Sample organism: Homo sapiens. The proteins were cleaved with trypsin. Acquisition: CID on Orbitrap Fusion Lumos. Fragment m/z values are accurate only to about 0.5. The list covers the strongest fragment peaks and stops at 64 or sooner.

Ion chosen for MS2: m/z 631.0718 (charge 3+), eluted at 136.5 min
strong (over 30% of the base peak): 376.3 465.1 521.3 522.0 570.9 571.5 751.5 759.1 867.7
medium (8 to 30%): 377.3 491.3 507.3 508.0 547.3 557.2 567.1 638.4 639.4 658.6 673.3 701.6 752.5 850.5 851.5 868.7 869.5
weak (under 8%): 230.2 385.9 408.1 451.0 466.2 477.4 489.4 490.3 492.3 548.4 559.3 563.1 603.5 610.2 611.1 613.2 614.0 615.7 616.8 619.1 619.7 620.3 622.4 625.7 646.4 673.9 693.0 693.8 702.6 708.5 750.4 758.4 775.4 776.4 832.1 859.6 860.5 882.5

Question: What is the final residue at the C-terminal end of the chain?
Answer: It is lysine (K).

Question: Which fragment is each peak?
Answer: 376.3 -> y1 +K(tmt) | 491.3 -> y2 +D | 638.4 -> y3 +F | 751.5 -> y4 +L | 850.5 -> y5 +V | 465.1 -> b4++ | 521.3 -> b5++ +L | 570.9 -> b6++ +V | 620.3 -> y3-H2O | 377.3 -> y1 13C | 492.3 -> y2 13C

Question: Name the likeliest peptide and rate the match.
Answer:
* (tmt)-K(tmt)LNNLVLFDK(tmt)	99%